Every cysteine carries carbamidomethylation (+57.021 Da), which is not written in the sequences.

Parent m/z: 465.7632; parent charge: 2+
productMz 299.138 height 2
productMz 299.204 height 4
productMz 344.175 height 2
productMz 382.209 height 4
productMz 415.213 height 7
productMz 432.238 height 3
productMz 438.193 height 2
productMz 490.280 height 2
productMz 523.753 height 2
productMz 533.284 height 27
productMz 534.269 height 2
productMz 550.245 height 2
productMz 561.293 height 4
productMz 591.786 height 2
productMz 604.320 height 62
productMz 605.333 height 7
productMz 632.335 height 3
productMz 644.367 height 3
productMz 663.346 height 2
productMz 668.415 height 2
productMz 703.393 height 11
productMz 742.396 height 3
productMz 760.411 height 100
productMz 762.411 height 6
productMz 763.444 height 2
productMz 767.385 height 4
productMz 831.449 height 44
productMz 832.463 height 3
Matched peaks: y(2)-17 (344.18), y(3)-17 (415.21), y(3) (432.24), y(4) (533.28), y(5) (604.32), y(6) (703.39), y(7)-18 (742.40), y(7) (760.41), y(8) (831.45)
Putative IDs:
1) VAGVATAWR (99%)
Chemical formula: C42H67N13O11 | Calculated mass: 929.5083 Da | Mass error: +3.8 ppm | Bond coverage: 6 of 8 | Observed mass: 929.512 Da

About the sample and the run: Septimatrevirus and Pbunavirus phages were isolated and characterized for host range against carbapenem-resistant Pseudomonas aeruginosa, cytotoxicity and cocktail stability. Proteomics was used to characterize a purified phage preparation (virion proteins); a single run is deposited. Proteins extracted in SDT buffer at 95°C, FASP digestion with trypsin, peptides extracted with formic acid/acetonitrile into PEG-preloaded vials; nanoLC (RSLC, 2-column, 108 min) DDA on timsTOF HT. Protease: trypsin. Acquisition was done on timsTOF HT.